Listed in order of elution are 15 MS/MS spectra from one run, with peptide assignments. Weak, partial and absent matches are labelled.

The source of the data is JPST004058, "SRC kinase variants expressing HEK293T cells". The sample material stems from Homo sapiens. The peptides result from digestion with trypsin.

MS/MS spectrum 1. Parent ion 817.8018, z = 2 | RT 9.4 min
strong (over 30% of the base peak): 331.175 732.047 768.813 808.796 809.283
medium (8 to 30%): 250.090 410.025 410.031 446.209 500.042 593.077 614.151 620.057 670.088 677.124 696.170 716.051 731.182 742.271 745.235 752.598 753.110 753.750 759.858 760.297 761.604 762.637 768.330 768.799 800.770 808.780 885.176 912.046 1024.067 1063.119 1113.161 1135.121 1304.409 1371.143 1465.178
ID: C[+57.0215]GSTPSDTSS[+79.9663]EDGVR
Estimated probability: 15%
Close rivals: C[+57.0215]GST[+79.9663]PSDTSSEDGVR (prob. 10%); C[+57.0215]GSTPSDTS[+79.9663]SEDGVR (prob. 5%)
The site of the modification is ambiguous.
Fragment matches for the leading candidate:
mz,ion
742.271,y6
768.813,precursor-H3PO4^2
808.796,precursor-H2O^2
809.283,precursor-NH3^2
1304.409,b12

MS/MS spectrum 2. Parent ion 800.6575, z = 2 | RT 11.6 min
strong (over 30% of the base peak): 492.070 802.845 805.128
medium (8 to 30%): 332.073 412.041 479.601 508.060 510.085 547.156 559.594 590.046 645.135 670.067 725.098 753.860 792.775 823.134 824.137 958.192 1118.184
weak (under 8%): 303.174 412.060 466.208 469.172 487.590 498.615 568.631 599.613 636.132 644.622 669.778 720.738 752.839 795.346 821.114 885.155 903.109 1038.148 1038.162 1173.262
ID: no peptide assigned

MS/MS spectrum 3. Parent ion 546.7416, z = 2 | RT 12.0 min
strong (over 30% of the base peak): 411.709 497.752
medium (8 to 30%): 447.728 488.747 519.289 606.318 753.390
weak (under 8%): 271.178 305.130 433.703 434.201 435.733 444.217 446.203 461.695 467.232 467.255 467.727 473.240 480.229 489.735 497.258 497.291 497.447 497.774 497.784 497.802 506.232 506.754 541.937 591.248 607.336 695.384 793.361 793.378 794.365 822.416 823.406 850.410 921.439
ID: IKGS[+79.9663]ELGT[+79.9663]K
Estimated probability: 25%
Fragment matches:
mz,ion
480.229,y4-H2O
497.752,precursor-H3PO4^2

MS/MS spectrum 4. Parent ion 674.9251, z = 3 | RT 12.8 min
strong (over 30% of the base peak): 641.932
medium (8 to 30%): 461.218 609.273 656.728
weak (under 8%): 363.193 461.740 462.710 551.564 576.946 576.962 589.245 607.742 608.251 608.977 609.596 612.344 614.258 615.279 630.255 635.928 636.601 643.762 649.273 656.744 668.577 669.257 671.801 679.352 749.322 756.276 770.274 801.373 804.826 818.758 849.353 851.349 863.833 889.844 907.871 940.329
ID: unassigned

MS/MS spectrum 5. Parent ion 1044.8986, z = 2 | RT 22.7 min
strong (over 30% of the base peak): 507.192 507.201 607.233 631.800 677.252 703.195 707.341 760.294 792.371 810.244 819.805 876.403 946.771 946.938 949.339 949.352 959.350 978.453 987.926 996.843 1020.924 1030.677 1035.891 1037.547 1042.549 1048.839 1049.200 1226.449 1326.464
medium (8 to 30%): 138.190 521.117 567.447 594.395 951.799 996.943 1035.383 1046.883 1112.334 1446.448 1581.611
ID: unassigned

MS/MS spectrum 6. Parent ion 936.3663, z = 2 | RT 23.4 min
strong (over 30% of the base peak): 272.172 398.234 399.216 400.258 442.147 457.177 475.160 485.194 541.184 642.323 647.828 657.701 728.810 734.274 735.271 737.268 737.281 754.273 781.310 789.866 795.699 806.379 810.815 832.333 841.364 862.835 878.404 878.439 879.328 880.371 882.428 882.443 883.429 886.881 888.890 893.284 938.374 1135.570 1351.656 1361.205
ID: no reliable match

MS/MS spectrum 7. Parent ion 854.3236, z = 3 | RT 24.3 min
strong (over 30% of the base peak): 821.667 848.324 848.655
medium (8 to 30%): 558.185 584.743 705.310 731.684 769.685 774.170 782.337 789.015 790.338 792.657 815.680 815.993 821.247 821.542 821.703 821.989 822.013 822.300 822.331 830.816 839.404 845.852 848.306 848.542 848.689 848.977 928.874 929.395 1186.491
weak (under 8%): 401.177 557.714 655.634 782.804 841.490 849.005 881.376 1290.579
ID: ASETC[+57.0215]SGC[+57.0215]NTARY[+79.9663]C[+57.0215]GSFC[+57.0215]QHK
Estimated probability: 15%
Close rivals: ASETC[+57.0215]S[+79.9663]GC[+57.0215]NTARYC[+57.0215]GSFC[+57.0215]QHK (prob. 10%); ASETC[+57.0215]SGC[+57.0215]NTARYC[+57.0215]GS[+79.9663]FC[+57.0215]QHK (prob. 10%); AS[+79.9663]ETC[+57.0215]SGC[+57.0215]NTARYC[+57.0215]GSFC[+57.0215]QHK (prob. 10%)
The site of the modification is ambiguous.
Fragment matches for the leading candidate:
mz,ion
821.667,precursor-H3PO4^3
848.324,precursor-H2O^3
848.655,precursor-NH3^3

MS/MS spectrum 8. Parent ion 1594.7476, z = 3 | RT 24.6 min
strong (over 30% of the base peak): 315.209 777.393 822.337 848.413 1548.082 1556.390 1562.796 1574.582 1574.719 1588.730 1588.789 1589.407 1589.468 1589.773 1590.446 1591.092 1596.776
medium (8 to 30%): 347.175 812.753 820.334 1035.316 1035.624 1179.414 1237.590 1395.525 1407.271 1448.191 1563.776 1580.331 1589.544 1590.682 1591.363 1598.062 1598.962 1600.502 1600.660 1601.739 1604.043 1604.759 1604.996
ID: unknown

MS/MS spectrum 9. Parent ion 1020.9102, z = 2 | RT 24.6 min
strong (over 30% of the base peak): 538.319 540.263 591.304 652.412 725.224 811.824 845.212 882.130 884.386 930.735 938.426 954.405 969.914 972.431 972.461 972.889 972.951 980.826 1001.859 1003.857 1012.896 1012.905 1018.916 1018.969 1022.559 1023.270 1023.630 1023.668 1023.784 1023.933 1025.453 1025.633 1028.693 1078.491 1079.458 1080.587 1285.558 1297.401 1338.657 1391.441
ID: unknown

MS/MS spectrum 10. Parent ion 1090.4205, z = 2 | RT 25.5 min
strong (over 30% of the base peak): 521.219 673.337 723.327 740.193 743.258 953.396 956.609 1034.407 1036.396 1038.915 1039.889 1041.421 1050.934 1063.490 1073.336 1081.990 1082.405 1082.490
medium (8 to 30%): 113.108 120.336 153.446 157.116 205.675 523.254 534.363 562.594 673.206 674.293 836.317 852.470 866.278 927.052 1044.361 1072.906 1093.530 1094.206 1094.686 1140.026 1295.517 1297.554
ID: no confident match

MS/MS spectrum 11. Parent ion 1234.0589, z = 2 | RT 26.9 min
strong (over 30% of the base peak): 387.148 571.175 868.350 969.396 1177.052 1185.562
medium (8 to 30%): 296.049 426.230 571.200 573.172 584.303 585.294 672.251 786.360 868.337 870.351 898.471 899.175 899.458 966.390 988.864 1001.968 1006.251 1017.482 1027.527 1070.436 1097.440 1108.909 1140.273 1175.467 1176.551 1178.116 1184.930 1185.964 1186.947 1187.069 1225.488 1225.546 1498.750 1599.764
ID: IPTVRGC[+57.0215]NGSLSGALSC[+57.0215]C[+57.0215]EDSAR
Estimated probability: 60%
Fragment matches:
mz,ion
898.471,b8
1097.440,y9
1225.488,y11
1225.546,precursor-NH3^2

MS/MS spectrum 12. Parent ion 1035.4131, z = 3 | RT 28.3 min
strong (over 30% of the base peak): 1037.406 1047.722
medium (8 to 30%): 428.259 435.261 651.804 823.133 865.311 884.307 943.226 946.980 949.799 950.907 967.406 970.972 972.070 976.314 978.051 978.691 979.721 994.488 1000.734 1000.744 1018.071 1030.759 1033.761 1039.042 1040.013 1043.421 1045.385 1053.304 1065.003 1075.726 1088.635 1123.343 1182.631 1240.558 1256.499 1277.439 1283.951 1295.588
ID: unassigned

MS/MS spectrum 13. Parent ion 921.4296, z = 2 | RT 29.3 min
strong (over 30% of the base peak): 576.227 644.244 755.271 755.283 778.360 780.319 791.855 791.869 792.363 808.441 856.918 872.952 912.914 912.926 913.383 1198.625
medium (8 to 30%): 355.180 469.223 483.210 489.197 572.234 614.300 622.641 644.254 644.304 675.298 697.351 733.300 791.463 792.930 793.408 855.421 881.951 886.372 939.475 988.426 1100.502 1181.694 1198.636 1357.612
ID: no reliable match

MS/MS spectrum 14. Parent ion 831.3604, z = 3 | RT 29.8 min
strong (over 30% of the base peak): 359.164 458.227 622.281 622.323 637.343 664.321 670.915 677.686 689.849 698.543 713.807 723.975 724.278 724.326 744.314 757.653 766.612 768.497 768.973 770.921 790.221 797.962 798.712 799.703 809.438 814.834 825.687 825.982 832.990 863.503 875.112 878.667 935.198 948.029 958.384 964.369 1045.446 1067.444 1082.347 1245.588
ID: no confident match

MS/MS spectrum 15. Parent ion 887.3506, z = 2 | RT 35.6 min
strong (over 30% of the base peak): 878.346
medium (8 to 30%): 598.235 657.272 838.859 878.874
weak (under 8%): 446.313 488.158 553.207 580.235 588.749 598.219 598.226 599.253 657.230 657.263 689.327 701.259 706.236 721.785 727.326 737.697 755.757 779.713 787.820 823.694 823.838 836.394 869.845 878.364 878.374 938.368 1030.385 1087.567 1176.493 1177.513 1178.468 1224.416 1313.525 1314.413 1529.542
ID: EAMEHPY[+79.9663]FY[+79.9663]TVVK
Estimated probability: 50%
Fragment matches:
mz,ion
488.158,internal PY[+79.9663]F
580.235,y8-NH3^2
588.749,y8^2
598.226,b5
657.272,y9^2
689.327,y5
706.236,b10-H2O^2
721.785,y10^2
755.757,b11-H2O^2
836.394,y6
878.346,precursor-H2O^2
1176.493,y8
1313.525,y9